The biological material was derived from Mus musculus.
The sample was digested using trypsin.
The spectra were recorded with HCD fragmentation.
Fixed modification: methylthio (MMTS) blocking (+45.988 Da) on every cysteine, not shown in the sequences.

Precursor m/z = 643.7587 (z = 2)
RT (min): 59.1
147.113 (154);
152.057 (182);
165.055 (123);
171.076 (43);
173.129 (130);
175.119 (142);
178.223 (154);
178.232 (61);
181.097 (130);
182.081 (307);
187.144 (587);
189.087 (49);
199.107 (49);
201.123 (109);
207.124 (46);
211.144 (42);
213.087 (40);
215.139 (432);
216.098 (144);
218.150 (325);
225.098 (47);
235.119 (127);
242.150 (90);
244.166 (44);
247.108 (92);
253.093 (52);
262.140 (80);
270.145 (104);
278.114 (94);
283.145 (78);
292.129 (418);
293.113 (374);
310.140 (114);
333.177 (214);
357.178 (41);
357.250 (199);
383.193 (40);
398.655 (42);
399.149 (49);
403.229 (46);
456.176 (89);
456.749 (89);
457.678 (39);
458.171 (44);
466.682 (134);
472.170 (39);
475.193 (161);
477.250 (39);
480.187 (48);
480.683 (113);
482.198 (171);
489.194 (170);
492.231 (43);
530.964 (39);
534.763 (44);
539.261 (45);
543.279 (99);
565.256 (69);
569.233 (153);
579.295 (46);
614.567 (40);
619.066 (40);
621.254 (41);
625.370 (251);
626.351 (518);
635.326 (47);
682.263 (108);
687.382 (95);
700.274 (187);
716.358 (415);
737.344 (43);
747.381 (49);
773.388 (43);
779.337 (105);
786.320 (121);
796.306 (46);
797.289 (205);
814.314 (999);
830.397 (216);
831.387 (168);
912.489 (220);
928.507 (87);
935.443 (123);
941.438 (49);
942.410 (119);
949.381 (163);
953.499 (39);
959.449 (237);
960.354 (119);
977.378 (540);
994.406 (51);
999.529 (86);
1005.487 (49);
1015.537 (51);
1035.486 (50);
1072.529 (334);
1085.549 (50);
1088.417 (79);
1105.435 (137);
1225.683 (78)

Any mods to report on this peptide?
No modification to report.

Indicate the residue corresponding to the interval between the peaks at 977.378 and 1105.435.
That is a gap of 128.057, so it matches glutamine (Q) (residue mass 128.059).

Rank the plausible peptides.
NTEHSMNYQY
Reliability: 99%
Other possibilities: none in contention

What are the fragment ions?
814.314: b7+
977.378: b8+
292.129: y2-H2O+
293.113: y2-NH3+
182.081: y1+
797.289: b7-NH3+
700.274: b6+
482.198: b4+
489.194: b8++
949.381: a8+
569.233: b5+
216.098: b2+
1105.435: b9+
786.320: a7+
960.354: b8-NH3+
310.140: y2+
480.683: b8-NH3++
682.263: b6-H2O+
456.176: y3-NH3+
1088.417: b9-NH3+
399.149: b7-NH3++
480.187: b8-H2O++
796.306: b7-H2O+
398.655: b7-H2O++